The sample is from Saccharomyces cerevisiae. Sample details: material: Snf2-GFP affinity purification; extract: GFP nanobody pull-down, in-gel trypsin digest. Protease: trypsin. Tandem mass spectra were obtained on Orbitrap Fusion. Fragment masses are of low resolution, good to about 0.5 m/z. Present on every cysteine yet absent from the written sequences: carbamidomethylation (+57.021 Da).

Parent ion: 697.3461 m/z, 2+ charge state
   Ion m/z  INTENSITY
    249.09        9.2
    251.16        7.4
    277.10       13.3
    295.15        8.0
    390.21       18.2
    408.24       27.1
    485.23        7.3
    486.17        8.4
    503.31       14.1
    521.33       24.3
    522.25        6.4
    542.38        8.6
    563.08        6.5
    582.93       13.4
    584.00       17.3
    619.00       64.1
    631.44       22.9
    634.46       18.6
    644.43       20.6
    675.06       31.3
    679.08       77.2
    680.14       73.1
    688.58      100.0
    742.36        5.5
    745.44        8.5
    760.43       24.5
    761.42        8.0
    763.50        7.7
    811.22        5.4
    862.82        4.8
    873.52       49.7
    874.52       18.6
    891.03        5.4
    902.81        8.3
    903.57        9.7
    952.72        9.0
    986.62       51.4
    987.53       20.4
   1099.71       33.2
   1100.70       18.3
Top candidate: (ac)-DHLIIEPEEEK
Probability: 0.70
Other candidates: none
Explained peaks:
688.58,parent-H2O++
619.00,y10++
986.62,y8
873.52,y7
1099.71,y9
408.24,b3
760.43,y6
521.33,b4
631.44,y5
987.53,y8 isotope
874.52,y7 isotope
634.46,b5
1100.70,y9 isotope
390.21,b3-H2O
503.31,b4-H2O
277.10,b2-H2O
745.44,b6-H2O
761.42,y6 isotope
295.15,b2
763.50,b6
522.25,b4 isotope
742.36,y6-H2O